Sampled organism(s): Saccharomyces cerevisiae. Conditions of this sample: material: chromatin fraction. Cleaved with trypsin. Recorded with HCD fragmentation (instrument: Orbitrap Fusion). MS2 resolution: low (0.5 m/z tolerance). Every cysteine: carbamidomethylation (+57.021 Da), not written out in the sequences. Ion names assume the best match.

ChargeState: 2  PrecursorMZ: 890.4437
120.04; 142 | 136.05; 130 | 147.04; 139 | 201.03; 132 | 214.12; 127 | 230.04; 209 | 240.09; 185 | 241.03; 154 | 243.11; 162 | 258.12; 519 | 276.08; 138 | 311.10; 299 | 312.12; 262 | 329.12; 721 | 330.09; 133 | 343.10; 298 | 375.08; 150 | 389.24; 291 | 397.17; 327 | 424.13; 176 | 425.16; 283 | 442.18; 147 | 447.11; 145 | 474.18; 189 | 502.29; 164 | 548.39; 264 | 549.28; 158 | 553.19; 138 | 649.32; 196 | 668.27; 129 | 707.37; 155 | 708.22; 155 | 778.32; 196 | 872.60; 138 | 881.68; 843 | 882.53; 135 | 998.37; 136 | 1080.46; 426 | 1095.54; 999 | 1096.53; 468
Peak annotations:
147.04,y1
276.08,y2
389.24,y3
502.29,y4
649.32,y5
778.32,y6
998.37,y8
1095.54,y9
548.39,y9++
258.12,b2
329.12,b3
442.18,b4
240.09,b2-H2O
311.10,b3-H2O
424.13,b4-H2O
425.16,b4-NH3
553.19,b5-H2O
668.27,b6-NH3
230.04,a2
881.68,precursor-H2O++
120.04,imm F
136.05,imm Y
1096.53,y9 13C
Best match: QEAIENPGYEFILEK (prob. 99%)
Modified residues: none; Chemical formula: C81H122N18O27; Calculated mass: 1778.8727 Da; Precursor error: +0.1 ppm; Cleavages seen: 11 of 14; From protein: Nuclear migration protein NUM1 (NUM1, Q00402); Protein positions: 1690-1704; Protein's organism: Saccharomyces cerevisiae